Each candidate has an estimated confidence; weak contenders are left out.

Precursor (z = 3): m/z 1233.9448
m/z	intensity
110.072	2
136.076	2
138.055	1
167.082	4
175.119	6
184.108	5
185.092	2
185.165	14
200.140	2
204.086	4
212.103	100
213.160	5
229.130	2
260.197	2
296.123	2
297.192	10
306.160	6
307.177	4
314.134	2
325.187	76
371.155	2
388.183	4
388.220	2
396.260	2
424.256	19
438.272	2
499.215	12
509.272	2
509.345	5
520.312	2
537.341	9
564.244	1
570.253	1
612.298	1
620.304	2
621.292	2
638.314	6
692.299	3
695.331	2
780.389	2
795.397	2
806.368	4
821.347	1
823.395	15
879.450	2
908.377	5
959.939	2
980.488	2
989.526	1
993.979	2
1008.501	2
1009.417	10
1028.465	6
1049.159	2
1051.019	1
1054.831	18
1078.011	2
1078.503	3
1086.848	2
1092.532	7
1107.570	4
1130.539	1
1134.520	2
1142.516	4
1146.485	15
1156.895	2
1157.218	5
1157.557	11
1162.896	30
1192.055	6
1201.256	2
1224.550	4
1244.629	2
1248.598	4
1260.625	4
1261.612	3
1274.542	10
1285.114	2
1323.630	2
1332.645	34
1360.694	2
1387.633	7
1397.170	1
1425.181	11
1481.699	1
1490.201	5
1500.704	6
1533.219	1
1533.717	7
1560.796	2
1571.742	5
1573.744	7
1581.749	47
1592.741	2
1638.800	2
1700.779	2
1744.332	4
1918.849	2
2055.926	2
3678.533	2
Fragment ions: int(IPN) at 325.187 | y(28)^2+ at 1581.749 | y(23)^2+ at 1332.645 | y(31)^3+ at 1162.896 | b(4) at 424.256 | y(9) at 1146.485 | a(2) at 185.165 | int(PSEGQ) at 499.215 | y(25)^2+ at 1425.181 | y(8) at 1009.417 | y(10) at 1274.542 | b(5) at 537.341 | y(11) at 1387.633 | y(27)^2+ 13C at 1533.717 | y(1) at 175.119 | y(17)^2+ at 1028.465 | int(PNLPSE) at 638.314 | y(20)^2+ at 1192.055 | y(2) at 306.160 | y(12) at 1500.704 | y(7) at 908.377 | a(5) at 509.345 | y(13) at 1571.742 | b(2) at 213.160 | y(21)^2+ at 1248.598 | y(19)^2+ at 1142.516 | y(5) at 692.299 | y(16)^2+ at 959.939 | int(PSE) at 314.134 | a(4) at 396.260 | y(18)^2+ at 1078.011 | y(14) at 1700.779 | y(23)-18^2+ at 1323.630 | y(16) at 1918.849 | b(5)-17 at 520.312 | int(PNLPS) at 509.272 | int(PSEG) at 371.155 | y(17) at 2055.926 | Imm-H at 110.072 | int(PSE-18) at 296.123 | int(IPNL) at 438.272 | y(4) at 564.244 | y(6) at 821.347 | y(27)^2+ at 1533.219 | y(30)^3+ at 1130.539
Putative peptide: VIPNLPSEGQPALVEVHSMEALLQHTSEQEEMR isolated at M+1
Confidence: 90%
PTMs: none | Formula: C158H256N44O54S2 | Source protein: Protein transport protein Sec16A (SEC16A, O15027) | Protein positions: 1463-1495

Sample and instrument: The sample was taken from Homo sapiens. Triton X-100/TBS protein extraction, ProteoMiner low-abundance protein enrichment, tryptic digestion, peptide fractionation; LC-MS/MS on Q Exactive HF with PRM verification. Protein cleavage by trypsin. The fragments were produced by HCD.